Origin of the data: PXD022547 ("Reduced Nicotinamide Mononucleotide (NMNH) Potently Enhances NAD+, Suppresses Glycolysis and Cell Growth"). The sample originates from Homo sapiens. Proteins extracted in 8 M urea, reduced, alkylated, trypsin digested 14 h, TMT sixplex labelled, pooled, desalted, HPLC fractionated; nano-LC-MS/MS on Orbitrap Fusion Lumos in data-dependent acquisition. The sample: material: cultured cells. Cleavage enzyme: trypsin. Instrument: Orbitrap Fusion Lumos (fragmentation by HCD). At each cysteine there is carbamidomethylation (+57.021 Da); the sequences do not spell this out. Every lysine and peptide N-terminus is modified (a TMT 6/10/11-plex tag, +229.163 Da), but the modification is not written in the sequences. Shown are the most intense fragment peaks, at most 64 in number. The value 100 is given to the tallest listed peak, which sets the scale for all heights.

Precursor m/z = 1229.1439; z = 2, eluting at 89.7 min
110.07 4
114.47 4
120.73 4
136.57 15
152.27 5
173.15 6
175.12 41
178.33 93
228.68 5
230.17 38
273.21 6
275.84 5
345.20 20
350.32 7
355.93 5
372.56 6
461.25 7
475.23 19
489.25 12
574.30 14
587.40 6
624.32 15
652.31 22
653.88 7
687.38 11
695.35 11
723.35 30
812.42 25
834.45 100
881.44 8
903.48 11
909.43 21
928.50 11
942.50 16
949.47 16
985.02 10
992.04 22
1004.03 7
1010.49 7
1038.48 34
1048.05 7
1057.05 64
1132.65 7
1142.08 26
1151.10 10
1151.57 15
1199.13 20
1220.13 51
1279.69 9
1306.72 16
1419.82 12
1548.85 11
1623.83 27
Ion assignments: 175.12 y(1), 230.17 intact tag, 345.20 b(1), 461.25 a(3), 475.23 y(4), 489.25 b(3), 574.30 y(5), 624.32 a(4), 652.31 b(4), 653.88 y(9)(2+), 687.38 y(6), 695.35 a(5), 723.35 b(5), 812.42 b(10)(2+), 834.45 y(7), 881.44 a(6), 903.48 y(13)(2+), 909.43 b(6), 942.50 b(12)(2+), 949.47 y(8), 985.02 y(14)(2+), 992.04 b(13)(2+), 1038.48 b(7), 1048.05 y(16)-H2O(2+), 1057.05 y(16)(2+), 1142.08 b(16)(2+), 1151.57 b(8), 1220.13 precursor-H2O(2+), 1306.72 y(9), 1419.82 y(10), 1548.85 y(11), 1623.83 b(10)
Peptide call: DGSYAWEIKDFLVGQDR
Confidence in the match: 0.99
Could also be: none
Formula: C106[13C]8H171N25[15N]2O33
Precursor error: -0.4 ppm
Explained intensity: 75%
Bonds covered: 13 of 16
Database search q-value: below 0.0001
From protein: LRP chaperone MESD (MESD, Q14696)
Position in protein: 163-179
Protein's organism: Homo sapiens
Residues the ladder does not order: G2-S3, G14-D16